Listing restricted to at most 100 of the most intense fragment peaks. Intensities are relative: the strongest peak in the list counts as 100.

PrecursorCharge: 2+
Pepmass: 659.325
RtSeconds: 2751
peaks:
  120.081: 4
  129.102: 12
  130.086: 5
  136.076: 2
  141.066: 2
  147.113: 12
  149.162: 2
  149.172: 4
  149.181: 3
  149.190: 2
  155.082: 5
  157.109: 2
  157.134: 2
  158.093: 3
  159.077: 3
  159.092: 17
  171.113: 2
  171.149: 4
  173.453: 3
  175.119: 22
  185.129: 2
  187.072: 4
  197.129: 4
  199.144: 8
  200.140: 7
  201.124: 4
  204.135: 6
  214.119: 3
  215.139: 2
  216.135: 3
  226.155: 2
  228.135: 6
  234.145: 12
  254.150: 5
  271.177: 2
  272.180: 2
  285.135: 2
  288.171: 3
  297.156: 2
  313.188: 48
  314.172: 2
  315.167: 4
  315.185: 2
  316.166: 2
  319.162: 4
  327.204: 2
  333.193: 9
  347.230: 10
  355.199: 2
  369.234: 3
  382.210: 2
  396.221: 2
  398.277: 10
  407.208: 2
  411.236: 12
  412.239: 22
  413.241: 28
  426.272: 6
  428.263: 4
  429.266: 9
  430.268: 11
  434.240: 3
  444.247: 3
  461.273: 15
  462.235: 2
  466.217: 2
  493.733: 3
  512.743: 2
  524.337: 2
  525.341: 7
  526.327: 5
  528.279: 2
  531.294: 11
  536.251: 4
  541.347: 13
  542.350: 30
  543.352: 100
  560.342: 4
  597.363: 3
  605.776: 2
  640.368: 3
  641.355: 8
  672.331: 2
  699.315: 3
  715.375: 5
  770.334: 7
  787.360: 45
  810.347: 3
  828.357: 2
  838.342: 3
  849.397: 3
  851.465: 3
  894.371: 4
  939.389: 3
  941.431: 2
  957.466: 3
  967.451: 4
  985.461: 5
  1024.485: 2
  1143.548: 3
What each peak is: {"y1 +K": 147.113, "y2 +W": 333.193, "y3 +T": 434.240, "y4 +P": 531.294, "b4": 528.279, "b6 +SG": 672.331, "b7 +D": 787.360, "b9 +PT": 985.461, "y1-H2O": 129.102, "y1-NH3": 130.086, "y2-NH3": 316.166, "b3-NH3": 382.210, "b7-NH3": 770.334, "b9-H2O": 967.451, "a9": 957.466, "Imm-W": 159.092}
Leading candidate: RLEESGDPTWK
Certainty: 0.99
Competing matches: none found
Mods: none
Chemical formula: C57H88N16O20
Explained intensity: 20%
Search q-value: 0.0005

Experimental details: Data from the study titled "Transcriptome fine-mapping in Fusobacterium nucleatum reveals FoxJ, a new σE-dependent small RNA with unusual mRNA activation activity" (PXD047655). The sample analysed here came from Fusobacterium nucleatum subsp. nucleatum ATCC 23726. Experimental condition: strain: ATCC 23726; material: cells; genome: NZ_CP028109.1. The digest was prepared with trypsin. The fragmentation method was HCD, and the measurements were made on Orbitrap Fusion.